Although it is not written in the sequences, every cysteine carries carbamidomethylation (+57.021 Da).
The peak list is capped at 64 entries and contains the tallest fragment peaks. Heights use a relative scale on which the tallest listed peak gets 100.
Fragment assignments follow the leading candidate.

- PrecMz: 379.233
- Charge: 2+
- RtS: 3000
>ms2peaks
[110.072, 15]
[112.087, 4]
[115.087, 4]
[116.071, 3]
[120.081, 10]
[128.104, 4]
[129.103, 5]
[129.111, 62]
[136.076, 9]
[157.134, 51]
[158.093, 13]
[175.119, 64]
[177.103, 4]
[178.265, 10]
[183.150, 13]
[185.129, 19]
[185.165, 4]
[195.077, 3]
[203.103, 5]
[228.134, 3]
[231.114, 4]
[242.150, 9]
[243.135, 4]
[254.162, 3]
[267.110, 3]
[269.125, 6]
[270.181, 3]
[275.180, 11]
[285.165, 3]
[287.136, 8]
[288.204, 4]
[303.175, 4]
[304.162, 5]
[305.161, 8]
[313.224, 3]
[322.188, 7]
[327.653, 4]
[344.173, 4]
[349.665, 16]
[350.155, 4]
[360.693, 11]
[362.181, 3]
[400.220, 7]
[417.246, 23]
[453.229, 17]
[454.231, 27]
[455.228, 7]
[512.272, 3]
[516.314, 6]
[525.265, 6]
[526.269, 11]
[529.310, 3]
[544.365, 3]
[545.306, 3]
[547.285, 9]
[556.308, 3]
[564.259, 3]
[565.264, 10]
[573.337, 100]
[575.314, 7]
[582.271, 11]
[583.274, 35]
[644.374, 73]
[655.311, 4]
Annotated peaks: 112.087 -> R-NH3 immonium | 157.134 -> a2 | 158.093 -> y1-NH3 | 175.119 -> y1 | 185.129 -> b2 | 228.134 -> int. AGV | 242.150 -> b3 | 243.135 -> int. IE | 270.181 -> int. GVI | 287.136 -> y2-NH3 | 304.162 -> y2 | 400.220 -> y3-NH3 | 417.246 -> y3 | 516.314 -> y4 | 556.308 -> y5-NH3 | 573.337 -> y5 | 644.374 -> y6
Hits: {"LAGVIER": 0.50, "LAGVLER": 0.50}
These differ only by I and L, which have the same mass.
Measured neutral mass: 756.451 Da

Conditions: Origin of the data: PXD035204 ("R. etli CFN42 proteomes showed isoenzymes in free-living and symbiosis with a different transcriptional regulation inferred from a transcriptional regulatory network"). Sample from Rhizobium etli CFN 42. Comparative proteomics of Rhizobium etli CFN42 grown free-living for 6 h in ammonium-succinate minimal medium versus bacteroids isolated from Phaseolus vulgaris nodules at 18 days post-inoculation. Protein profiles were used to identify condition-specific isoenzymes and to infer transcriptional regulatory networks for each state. Sample details: strain: CFN42; material: free-living cells; setting: free-living culture; time: 6 h growth; medium: minimal medium with ammonium chloride and succinate. The proteins underwent trypsin digestion. MS instrument: LTQ | fragmentation: HCD.